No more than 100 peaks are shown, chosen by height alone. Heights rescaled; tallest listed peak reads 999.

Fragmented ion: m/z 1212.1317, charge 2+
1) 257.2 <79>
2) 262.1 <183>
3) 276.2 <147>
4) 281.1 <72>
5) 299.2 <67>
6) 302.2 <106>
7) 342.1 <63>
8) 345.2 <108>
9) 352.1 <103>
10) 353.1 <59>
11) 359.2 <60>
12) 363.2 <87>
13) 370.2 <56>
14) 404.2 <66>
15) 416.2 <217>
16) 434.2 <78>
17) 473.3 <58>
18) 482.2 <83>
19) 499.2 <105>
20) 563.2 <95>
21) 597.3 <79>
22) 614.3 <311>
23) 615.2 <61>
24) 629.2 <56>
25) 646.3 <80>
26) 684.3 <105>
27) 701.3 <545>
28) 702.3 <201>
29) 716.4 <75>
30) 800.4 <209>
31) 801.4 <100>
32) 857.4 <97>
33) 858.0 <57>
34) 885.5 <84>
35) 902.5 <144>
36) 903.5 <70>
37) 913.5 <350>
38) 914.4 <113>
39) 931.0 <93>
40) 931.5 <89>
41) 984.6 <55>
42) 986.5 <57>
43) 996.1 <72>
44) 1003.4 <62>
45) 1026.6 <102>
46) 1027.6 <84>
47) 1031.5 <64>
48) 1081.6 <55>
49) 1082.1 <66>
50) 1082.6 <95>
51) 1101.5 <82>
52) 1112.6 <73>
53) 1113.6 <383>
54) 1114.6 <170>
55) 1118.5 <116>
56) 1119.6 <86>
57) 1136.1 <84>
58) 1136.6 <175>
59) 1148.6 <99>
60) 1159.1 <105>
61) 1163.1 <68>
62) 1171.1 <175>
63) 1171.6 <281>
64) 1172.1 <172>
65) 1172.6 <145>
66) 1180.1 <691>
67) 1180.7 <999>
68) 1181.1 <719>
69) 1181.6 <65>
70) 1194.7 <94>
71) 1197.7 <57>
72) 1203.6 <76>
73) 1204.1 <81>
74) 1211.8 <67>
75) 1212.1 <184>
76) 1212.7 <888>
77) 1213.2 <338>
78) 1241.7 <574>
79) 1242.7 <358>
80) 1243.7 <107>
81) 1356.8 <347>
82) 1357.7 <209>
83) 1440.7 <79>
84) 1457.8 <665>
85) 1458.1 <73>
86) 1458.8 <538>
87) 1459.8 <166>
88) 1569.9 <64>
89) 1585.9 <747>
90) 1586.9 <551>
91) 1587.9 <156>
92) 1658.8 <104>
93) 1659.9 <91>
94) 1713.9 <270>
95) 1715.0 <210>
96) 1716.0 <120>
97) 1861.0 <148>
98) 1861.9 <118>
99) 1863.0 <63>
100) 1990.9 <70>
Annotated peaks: y_3 +PSR (359.2), y_4 +G (416.2), y_6 +PT (614.3), y_7 +S (701.3), y_8 +V (800.4), y_9 +L (913.5), y_10 +I (1026.6), y_11 +S (1113.6), y_12 +K (1241.7), y_13 +D (1356.8), y_14 +T (1457.8), y_15 +K (1585.9), y_16 +K (1713.9), y_16^2+ (857.4), y_17 +F (1861.0), y_17^2+ (931.0), y_19^2+ +AE (1031.5), b_3 +NM(+15.99)T (363.2), b_4 +A (434.2), b_5 +E (563.2), y_3-NH3 (342.1), y_5-H2O (499.2), y_6-NH3 (597.3), y_7-NH3 (684.3), y_14-NH3 (1440.7), y_18-H2O^2+ (986.5), b_3-H2O (345.2), b_18-NH3 (1990.9), b_2 or y_2 (262.1), y_6 isotope (615.2), y_7 isotope (702.3), y_8 isotope (801.4), y_9 isotope (914.4), y_10 isotope (1027.6), y_11 isotope (1114.6), y_12 isotope (1242.7), y_13 isotope (1357.7), y_15 isotope (1586.9), y_16 isotope (1715.0), y_17 isotope (1861.9)
Leading candidate: NM(+15.99)TAEFKKTDKSILVSPTGPSR, very high, 99%
Modified residues: oxidation on M2; Precursor mass error: -1.6 ppm; Intensity explained: 48%; Bonds covered: 16 of 21; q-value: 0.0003; Protein: Ribosomal RNA processing protein 1 homolog B (RRP1B, Q14684); Observed mass: 2422.249 Da; Order not fixed by the main ion series: N1-T3, P17-T18, P20-R22

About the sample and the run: Taxonomy: Homo sapiens. Proteolysis was carried out with trypsin. Precursors were fragmented using HCD; instrument: LTQ Orbitrap. Low-resolution MS/MS; allow 0.5 m/z on fragment masses.